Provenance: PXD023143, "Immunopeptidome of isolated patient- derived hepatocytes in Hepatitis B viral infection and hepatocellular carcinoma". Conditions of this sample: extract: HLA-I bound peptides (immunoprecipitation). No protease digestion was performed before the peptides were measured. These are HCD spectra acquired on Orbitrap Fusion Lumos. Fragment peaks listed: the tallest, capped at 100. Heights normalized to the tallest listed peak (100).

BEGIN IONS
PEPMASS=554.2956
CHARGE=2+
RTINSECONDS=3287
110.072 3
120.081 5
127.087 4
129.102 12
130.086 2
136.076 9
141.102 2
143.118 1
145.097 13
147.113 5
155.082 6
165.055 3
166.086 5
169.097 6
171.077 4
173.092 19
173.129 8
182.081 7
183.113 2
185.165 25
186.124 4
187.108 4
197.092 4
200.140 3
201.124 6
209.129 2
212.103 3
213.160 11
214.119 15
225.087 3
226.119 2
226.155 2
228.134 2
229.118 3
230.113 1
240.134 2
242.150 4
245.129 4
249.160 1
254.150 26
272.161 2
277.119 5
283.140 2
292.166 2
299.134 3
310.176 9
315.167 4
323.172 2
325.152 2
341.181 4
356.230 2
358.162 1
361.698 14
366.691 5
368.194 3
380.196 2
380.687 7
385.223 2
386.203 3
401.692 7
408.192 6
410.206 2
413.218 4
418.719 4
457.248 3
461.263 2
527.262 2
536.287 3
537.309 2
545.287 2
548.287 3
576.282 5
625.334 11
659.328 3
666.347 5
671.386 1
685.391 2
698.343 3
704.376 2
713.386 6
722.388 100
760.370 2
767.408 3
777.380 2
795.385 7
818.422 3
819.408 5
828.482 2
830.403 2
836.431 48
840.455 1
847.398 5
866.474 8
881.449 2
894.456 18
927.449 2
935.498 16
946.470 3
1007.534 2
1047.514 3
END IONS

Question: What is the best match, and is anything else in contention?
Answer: ATVNPAPFYK - almost certain, 99%

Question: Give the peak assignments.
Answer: y1 at 147.11, y2 at 310.18, y3 at 457.25, y5 at 625.33, y6 at 722.39, y6 2+ at 361.70, y7 at 836.43, y7 2+ at 418.72, y8 at 935.50, b2 at 173.09, b3 at 272.16, b4 at 386.20, y1-H2O at 129.10, y1-NH3 at 130.09, y2-H2O at 292.17, y7-NH3 at 819.41, y7-NH3 2+ at 410.21, b2-H2O at 155.08, b3-H2O at 254.15, b4-H2O at 368.19, b6-H2O at 536.29, a2 at 145.10, p-H2O 2+ at 545.29, internal PA-CO at 141.10, internal PA at 169.10, internal TV-CO at 173.13, internal TV-H2O at 183.11, internal VN-CO at 186.12, internal TV at 201.12, internal NP at 212.10, internal VN at 214.12, internal PF at 245.13, internal NPA at 283.14, internal TVN at 315.17, internal PFY at 408.19, internal PAPF at 413.22, internal PAPFY at 576.28, immonium F at 120.08, immonium Y at 136.08

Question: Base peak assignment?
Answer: The annotation at m/z 722.388 is y6, which stands for the last 6 residues (PAPFYK), charge 1+.